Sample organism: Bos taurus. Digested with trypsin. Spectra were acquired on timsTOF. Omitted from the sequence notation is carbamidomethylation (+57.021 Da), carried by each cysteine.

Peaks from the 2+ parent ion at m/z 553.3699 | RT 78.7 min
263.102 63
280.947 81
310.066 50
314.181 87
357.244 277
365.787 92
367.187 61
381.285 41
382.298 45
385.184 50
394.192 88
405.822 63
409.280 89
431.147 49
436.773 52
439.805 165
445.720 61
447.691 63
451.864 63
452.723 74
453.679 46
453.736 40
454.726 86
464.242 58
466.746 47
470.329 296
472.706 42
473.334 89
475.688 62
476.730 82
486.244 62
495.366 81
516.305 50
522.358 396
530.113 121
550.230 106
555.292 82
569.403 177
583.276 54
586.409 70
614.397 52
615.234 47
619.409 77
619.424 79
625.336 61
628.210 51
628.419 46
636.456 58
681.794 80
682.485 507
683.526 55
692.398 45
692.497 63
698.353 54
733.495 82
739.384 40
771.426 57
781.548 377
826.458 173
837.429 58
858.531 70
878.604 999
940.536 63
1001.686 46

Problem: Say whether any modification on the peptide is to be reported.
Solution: Modifications to report: none.

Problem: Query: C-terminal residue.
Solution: Lysine, symbol K.

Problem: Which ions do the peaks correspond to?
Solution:
- y3, 357.24
- y4, 470.33
- y5, 569.40
- y6, 682.49
- y7, 781.55
- y8, 878.60
- y8++, 439.81
- int(PVIV), 409.28
- int(PVIVL), 522.36

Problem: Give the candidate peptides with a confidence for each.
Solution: NIPVIVLPIK
Posterior probability: 0.99
Next best: n/a